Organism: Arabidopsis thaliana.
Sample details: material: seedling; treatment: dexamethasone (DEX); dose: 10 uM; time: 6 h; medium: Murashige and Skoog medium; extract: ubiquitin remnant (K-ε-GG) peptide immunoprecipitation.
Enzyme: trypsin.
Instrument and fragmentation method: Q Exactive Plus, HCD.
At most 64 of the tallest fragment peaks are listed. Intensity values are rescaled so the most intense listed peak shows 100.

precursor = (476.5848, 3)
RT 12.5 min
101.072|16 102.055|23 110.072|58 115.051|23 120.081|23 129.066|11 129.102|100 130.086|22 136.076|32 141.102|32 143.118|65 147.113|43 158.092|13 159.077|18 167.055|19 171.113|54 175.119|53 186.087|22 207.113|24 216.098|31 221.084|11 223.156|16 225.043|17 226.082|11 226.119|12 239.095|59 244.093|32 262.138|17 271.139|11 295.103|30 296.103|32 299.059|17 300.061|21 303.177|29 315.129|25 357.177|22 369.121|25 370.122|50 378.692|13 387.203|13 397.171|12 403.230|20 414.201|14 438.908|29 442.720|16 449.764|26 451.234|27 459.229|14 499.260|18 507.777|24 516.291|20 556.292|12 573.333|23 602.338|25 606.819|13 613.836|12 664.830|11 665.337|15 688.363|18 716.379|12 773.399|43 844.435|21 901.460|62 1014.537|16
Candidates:
#1 VANELGAGNGK[GG]GAR [99%]
Molecular formula: C57H98N22O21 | Precursor neutral mass: 1426.733 Da | Stretches of unproven order: N3-E4, G10-K11, G12-A13
Fragment annotation: y1 at 175.119; y3 at 303.177; y5 at 602.338; y6 at 716.379; y7 at 773.399; y7++ at 387.203; y8 at 844.435; y9 at 901.460; y9++ at 451.234; y10 at 1014.537; y10++ at 507.777; y13++ at 664.830; b2 at 171.113; b4 at 414.201; y1-NH3 at 158.092; y7-NH3++ at 378.692; y9-NH3++ at 442.720; y10-NH3++ at 499.260; b4-NH3 at 397.171; a2 at 143.118; int(GAG) at 186.087; int(ANE) at 315.129; int(NEL) at 357.177; imm E at 102.055; y13++ 13C at 665.337